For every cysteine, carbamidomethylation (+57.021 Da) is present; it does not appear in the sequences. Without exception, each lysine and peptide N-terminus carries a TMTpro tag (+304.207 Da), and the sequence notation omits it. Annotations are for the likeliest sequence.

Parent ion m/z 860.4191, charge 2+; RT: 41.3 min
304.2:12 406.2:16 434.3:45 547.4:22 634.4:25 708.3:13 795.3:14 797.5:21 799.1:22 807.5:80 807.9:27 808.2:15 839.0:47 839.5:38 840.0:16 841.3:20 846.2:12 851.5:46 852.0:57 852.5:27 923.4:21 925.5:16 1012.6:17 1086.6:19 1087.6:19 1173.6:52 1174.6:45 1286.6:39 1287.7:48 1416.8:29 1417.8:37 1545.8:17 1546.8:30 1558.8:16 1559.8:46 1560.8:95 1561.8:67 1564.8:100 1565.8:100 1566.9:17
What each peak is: 304.2 [y2 +ER]; 708.3 [y6]; 795.3 [y7 +S]; 923.4 [y8 +Q]; 1086.6 [y9 +Y]; 1173.6 [y10 +S]; 1286.6 [y11 +I]; 434.3 [b1 +E]; 547.4 [b2 +I]; 634.4 [b3 +S]; 797.5 [b4 +Y]; 925.5 [b5 +Q]; 1012.6 [b6 +S]; 1287.7 [b9 +SST]; 1416.8 [b10 +E]; 1545.8 [b11 +E]; 406.2 [a1]; 851.5 [precursor-H2O^2]; 1174.6 [y10 M+1]
Top hit: EISYQSSSTEER 99%
Elemental formula: C65[13C]7H115N17[15N]2O29
Monoisotopic mass: 1718.8284 Da
Precursor error: -2.7 ppm
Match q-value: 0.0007
Source protein: Semenogelin II (A0A5F8AN13)
Location: 339-350
Order not shown by the fragments: S7-T9

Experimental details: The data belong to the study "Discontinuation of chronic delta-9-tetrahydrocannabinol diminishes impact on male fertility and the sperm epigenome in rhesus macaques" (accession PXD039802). Sample organism: Macaca mulatta. The sample: run type: fraction series; material: seminal fluid; mixed conditions: pre-THC, moderate THC, heavy THC and post-discontinuation samples plus pooled reference. The protein sample was treated with trypsin for digestion. Measurements were performed with Orbitrap Fusion as the instrument. The fragment scans are low resolution (about ±0.5 m/z).